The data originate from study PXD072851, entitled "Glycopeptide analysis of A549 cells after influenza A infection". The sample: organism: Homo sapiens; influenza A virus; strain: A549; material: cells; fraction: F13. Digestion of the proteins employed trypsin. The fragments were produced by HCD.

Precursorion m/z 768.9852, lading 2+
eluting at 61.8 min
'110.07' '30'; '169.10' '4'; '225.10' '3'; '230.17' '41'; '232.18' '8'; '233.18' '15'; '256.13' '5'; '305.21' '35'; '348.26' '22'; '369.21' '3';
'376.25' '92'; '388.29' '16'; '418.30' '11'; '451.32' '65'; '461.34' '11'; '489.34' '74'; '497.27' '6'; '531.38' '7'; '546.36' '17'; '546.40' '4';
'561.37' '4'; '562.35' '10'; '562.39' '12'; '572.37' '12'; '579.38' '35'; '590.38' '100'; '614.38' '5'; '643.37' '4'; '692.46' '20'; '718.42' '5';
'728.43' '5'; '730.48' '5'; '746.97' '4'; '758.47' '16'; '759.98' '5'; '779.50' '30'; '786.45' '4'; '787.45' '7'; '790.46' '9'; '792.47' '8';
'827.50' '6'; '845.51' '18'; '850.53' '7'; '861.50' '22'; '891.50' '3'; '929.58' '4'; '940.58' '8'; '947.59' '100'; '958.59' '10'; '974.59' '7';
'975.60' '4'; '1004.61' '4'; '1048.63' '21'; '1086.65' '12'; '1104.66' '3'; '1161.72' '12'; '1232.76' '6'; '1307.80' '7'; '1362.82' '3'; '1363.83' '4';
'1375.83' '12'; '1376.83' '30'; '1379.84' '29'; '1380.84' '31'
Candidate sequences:
1. [TMTpro]-ALTPASLQK[TMTpro] (prob. 99%)
Modifications: a TMTpro tag on the N-terminus and a TMTpro tag on K9 | Molecular formula: C57[13C]14H123N13[15N]4O19 | Calculated monoisotopic mass: 1535.9532 Da | Bond coverage: 8 of 8 | Source protein: Anaphase-promoting complex subunit 5 (ANAPC5, Q9UJX4) | Position in protein: 230-238 | Species: Homo sapiens | Neutral mass: 1535.956 Da
Assignments: {"y6": 947.59, "b3": 590.38, "b1": 376.25, "b2": 489.34, "y1": 451.32, "cleaved tag": 305.21, "y2": 579.38, "y4": 779.50, "a1": 348.26, "y7": 1048.63, "y3": 692.46, "b6": 845.51, "b5": 758.47, "b8": 1086.65, "b3-H2O": 572.37, "y8": 1161.72, "a3": 562.39, "a2": 461.34, "y2-NH3": 562.35, "b7": 958.59, "b7-H2O": 940.58, "y5": 850.53, "internal PASLQ": 497.27, "b6-H2O": 827.50, "internal PAS": 256.13, "precursor-H2O 2+": 759.98, "a5": 730.48, "y2-H2O": 561.37, "y6-H2O": 929.58, "internal PA": 169.10, "internal PASL": 369.21}